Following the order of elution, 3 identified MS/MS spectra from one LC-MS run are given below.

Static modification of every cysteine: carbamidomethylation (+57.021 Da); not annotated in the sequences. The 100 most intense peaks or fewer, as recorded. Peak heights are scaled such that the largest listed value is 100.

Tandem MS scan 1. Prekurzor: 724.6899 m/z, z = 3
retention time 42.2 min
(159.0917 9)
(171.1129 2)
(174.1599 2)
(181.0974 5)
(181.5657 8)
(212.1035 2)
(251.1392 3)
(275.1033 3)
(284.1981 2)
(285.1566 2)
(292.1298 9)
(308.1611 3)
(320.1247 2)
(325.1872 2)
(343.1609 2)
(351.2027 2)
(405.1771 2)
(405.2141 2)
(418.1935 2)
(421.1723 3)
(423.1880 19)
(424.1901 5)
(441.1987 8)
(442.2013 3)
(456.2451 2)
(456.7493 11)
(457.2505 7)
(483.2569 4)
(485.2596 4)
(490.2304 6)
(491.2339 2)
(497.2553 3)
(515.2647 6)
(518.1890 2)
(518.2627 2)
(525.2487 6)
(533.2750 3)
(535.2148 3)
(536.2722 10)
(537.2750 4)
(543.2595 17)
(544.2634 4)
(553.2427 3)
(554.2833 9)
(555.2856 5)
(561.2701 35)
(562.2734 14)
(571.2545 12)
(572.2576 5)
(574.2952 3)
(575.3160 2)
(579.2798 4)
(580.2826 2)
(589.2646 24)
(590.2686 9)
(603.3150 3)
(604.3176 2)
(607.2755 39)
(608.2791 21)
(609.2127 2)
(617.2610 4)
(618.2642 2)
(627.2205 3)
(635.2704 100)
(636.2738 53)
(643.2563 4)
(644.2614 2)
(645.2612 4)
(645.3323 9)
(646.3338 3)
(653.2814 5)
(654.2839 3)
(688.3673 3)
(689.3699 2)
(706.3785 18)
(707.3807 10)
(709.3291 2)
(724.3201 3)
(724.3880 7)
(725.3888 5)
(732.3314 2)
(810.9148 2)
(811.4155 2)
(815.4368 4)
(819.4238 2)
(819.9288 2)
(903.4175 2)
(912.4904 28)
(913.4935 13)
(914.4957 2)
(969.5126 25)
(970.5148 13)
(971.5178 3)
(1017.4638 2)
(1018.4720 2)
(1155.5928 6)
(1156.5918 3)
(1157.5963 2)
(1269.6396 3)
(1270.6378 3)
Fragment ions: 159.0917 imm(W), 275.1033 b(2)-NH3, 292.1298 b(2), 325.1872 int. GPK(ac), 418.1935 y(4), 421.1723 b(3), 456.7493 y(8)++, 457.2505 y(8)++ iso1, 483.2569 int. NPTK(ac), 485.2596 y(9)++, 518.1890 b(4)-NH3, 535.2148 b(4), 574.2952 y(5), 645.3323 y(6), 646.3338 y(6) iso1, 810.9148 y(14)-NH3++, 811.4155 y(14)-NH3++ iso1, 815.4368 y(7), 819.4238 y(14)++, 819.9288 y(14)++ iso1, 903.4175 b(7), 912.4904 y(8), 913.4935 y(8) iso1, 914.4957 y(8) iso2, 969.5126 y(9), 970.5148 y(9) iso1, 971.5178 y(9) iso2, 1017.4638 b(8), 1018.4720 b(8) iso1, 1155.5928 y(10), 1156.5918 y(10) iso1, 1157.5963 y(10) iso2, 1269.6396 y(11), 1270.6378 y(11) iso1
Proposed peptides: {"YQENPTK(ac)NWGPK(ac)ARPNTS": "90%"}
Modifications: acetylation on K7 and acetylation on K12; Monoisotopic mass: 2171.0396 Da; Protein: tRNA (guanine(26)-N(2))-dimethyltransferase, mitochondrial (TRM1, P15565); Measured neutral mass: 2171.048 Da

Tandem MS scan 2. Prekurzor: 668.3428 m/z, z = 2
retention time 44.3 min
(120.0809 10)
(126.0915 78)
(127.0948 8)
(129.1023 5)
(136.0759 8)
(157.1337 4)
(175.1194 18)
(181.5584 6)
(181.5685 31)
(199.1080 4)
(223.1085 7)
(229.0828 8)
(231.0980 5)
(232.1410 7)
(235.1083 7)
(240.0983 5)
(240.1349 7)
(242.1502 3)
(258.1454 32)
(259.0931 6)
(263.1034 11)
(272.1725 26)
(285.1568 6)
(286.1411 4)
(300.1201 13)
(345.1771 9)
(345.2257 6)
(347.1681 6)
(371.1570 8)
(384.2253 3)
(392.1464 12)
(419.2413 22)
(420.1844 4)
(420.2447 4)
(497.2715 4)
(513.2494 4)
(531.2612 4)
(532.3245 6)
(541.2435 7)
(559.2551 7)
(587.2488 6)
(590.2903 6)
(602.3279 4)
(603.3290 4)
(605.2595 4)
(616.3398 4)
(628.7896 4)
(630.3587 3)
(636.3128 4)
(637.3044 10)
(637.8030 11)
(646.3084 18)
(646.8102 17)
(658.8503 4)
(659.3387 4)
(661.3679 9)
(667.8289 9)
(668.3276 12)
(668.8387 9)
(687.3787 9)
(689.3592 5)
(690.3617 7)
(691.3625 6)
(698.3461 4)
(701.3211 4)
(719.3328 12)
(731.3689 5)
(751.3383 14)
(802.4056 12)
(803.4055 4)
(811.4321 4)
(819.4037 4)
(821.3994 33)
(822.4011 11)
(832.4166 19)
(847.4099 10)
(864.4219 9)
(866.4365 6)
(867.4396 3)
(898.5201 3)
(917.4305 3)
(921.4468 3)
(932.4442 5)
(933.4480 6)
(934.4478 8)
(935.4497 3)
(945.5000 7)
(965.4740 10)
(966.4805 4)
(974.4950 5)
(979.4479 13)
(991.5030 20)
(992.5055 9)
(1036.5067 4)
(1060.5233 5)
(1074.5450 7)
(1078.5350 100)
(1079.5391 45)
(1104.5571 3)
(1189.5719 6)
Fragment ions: 120.0809 imm(F), 126.0915 imm(K(ac)-NH3), 127.0948 imm(K(ac)-NH3) iso1, 175.1194 y(1), 240.1349 b(2)-H2O, 258.1454 b(2), 272.1725 y(2), 345.1771 b(3), 419.2413 y(3), 420.2447 y(3) iso1, 497.2715 b(4)-H2O, 531.2612 y(8)-NH3++, 532.3245 y(4), 659.3387 precursor-H2O++, 661.3679 y(5), 821.3994 y(6), 822.4011 y(6) iso1, 991.5030 y(7), 992.5055 y(7) iso1, 1060.5233 y(8)-H2O, 1078.5350 y(8), 1079.5391 y(8) iso1
Proposed peptides: {"SK(ac)SK(ac)CEIFPR": "90%"}
Modifications: acetylation on K2 and acetylation on K4; Monoisotopic mass: 1334.6653 Da; Protein: Transcription factor PDR1 (PDR1, P12383); Measured neutral mass: 1334.671 Da

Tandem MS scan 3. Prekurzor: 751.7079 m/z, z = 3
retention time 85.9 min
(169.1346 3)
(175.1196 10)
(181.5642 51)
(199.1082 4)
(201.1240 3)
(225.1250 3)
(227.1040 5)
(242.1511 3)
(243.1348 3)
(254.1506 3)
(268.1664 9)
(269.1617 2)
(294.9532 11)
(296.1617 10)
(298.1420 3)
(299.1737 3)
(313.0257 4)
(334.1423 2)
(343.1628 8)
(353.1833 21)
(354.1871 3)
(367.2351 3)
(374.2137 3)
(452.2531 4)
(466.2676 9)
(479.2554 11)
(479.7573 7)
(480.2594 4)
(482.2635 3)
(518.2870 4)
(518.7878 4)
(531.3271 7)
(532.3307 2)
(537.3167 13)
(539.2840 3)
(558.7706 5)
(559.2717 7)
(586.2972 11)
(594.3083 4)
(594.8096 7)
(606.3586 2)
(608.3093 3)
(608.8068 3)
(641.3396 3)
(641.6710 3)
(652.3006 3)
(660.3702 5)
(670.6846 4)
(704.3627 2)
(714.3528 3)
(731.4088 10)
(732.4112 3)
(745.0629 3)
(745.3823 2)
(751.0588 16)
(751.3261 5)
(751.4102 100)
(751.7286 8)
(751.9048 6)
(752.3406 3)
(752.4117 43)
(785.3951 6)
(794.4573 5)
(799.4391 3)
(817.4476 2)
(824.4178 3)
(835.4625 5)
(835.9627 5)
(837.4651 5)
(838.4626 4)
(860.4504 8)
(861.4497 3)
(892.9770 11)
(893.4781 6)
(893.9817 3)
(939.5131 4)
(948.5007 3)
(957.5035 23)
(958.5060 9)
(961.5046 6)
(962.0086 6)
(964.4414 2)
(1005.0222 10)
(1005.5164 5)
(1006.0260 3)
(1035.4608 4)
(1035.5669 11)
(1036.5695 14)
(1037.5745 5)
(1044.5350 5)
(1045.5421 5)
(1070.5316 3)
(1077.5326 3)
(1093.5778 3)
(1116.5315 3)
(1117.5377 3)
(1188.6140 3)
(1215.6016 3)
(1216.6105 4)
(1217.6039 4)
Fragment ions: 175.1196 y(1), 479.2554 y(9)++, 479.7573 y(9)++ iso1, 480.2594 y(9)++ iso2, 531.3271 y(5), 532.3307 y(5) iso1, 660.3702 y(6), 704.3627 b(6), 731.4088 y(7), 732.4112 y(7) iso1, 799.4391 b(7)-H2O, 817.4476 b(7), 860.4504 y(8), 861.4497 y(8) iso1, 957.5035 y(9), 958.5060 y(9) iso1, 1044.5350 y(10), 1045.5421 y(10) iso1, 1077.5326 b(9)
Proposed peptides: {"GLSFK(ac)EIMEMSPEAEGTVVR as its M+1 isotope": "99%"}
Modifications: acetylation on K5; Monoisotopic mass: 2251.0865 Da; Protein: Antiviral helicase SKI2 (SKI2, P35207); Measured neutral mass: 2252.102 Da (M+1 peak)

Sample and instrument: Species sampled: Saccharomyces cerevisiae. Bead-beating lysis, reduction/alkylation, LysC digestion (or Sulfo-NHS acetylation plus trypsin for Lys variants), C18 stage-tip desalting; C18 nanoLC 95-min gradient, Orbitrap Eclipse data-dependent HCD MS/MS. Experimental condition: material: cells; medium: medium lacking leucine and uracil. Digest: trypsin. Measured on Orbitrap Eclipse (HCD).